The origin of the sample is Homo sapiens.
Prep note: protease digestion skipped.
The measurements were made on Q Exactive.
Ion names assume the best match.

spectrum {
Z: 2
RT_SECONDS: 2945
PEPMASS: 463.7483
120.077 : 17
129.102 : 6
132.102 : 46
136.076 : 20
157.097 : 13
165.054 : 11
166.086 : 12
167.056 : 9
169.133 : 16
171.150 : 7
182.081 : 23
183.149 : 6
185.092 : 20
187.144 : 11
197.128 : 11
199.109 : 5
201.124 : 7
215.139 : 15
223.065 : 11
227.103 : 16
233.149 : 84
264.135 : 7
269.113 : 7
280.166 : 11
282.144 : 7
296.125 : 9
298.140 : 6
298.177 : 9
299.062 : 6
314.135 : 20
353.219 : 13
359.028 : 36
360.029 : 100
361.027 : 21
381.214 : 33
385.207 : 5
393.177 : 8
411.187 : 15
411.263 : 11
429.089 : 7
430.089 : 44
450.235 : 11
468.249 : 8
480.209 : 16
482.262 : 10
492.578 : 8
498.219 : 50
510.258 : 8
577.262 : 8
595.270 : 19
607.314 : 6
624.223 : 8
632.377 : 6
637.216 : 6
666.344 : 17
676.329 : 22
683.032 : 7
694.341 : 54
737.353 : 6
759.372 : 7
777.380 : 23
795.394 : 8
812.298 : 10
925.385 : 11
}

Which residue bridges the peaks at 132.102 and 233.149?
The interval measures 101.047 and matches threonine (T), residue mass 101.048.

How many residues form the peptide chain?
Residue count: 9.

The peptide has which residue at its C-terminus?
L/I, that is, leucine or isoleucine.

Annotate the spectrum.
* 132.102 = y1 +L
* 233.149 = y2 +T
* 185.092 = b2 +SP
* 314.135 = b3 +E
* 411.187 = b4 +P
* 498.219 = b5 +S
* 595.270 = b6 +P
* 694.341 = b7 +V
* 795.394 = b8 +T
* 215.139 = y2-H2O
* 411.263 = y4-H2O
* 296.125 = b3-H2O
* 393.177 = b4-H2O
* 480.209 = b5-H2O
* 577.262 = b6-H2O
* 676.329 = b7-H2O
* 777.380 = b8-H2O
* 157.097 = a2
* 666.344 = a7
* 169.133 = int PV-CO
* 197.128 = int PV
* 199.109 = int PE-CO
* 201.124 = int VT
* 227.103 = int PE
* 264.135 = int PSP-H2O
* 280.166 = int PVT-H2O
* 282.144 = int PSP
* 298.177 = int PVT
* 381.214 = int PSPV
* 385.207 = int SPVT
* 482.262 = int PSPVT

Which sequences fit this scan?
SPEPSPVTL, 98%

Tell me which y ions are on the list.
y1 and y2.

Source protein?
Bromodomain adjacent to zinc finger domain protein 1A (BAZ1A, Q9NRL2), residues 1413 to 1421.